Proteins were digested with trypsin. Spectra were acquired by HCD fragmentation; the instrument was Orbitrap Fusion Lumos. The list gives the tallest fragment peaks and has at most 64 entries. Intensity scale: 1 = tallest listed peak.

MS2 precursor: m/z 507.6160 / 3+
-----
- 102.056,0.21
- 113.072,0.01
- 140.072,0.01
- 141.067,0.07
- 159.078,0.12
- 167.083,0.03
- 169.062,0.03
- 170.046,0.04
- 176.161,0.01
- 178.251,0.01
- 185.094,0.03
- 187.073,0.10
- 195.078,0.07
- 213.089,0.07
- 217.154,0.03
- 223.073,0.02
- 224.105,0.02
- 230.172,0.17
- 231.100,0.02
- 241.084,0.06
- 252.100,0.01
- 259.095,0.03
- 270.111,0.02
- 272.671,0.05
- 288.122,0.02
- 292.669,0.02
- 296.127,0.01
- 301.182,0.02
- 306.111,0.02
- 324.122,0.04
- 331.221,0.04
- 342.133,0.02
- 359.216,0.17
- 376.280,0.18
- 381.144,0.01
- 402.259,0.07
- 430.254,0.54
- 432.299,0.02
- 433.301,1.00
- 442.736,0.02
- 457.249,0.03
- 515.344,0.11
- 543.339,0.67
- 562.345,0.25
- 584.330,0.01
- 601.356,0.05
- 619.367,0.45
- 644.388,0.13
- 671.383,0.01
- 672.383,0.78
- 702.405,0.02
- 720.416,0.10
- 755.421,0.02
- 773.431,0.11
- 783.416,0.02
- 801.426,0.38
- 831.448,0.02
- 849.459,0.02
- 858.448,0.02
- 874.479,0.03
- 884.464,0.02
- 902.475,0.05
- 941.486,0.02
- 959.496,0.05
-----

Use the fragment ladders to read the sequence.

Precursor: m/z 507.6160; charge: 3+; neutral mass: 1519.826 Da.

The y series is read from the C-terminus and starts from water plus a proton (19.018):
y1 376.280: +357.262 = K(+229.16)
y2 433.301: +57.021 = G
y3 562.345: +129.044 = E
y4 619.367: +57.022 = G
y5 720.416: +101.049 = T
y6 849.459: +129.043 = E
Whole peptide (MH+) minus the last y ion: 671.37 = an unread stretch

The b ladder begins at 1.007 (a proton) and is read from the N-terminus:
b1 359.216: +358.209 = E with the terminal +229.16
b2 430.254: +71.038 = A
b3 543.339: +113.085 = L/I
b4 672.383: +129.044 = E
b5 801.426: +129.043 = E
b6 902.475: +101.049 = T
b7 959.496: +57.021 = G
Remainder from the last b ion to MH+ minus water: 543.33 = a gap that may be K(+229.16) + W (this step gives no order)

[+229.1629]-EALEETGEGK[+229.1629] matches; calculated mass 1519.814 Da. The masses do not tell L from I, so that choice is not read from the ladders.

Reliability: 99%
Fragment assignments: 102.06 [E immonium] | 141.07 [int(TG-H2O)] | 159.08 [int(TG)] | 169.06 [int(GE-H2O)] | 187.07 [int(GE)] | 213.09 [int(ET-H2O)] | 217.15 [y2++] | 230.17 [intact tag] | 231.10 [int(ET)] | 241.08 [int(EE-H2O)] | 259.10 [int(EE)] | 270.11 [int(ETG-H2O)] | 272.67 [y3-H2O++] | 288.12 [int(ETG)] | 301.18 [y4-H2O++] | 331.22 [a1+] | 359.22 [b1+] | 376.28 [y1+] | 402.26 [a2+] | 430.25 [b2+] | 433.30 [y2+] | 515.34 [a3+] | 543.34 [b3+] | 562.35 [y3+] | 601.36 [y4-H2O+] | 619.37 [y4+] | 644.39 [a4+] | 672.38 [b4+] | 702.41 [y5-H2O+] | 720.42 [y5+] | 773.43 [a5+] | 783.42 [b5-H2O+] | 801.43 [b5+] | 831.45 [y6-H2O+] | 849.46 [y6+] | 874.48 [a6+] | 884.46 [b6-H2O+] | 902.48 [b6+] | 941.49 [b7-H2O+] | 959.50 [b7+]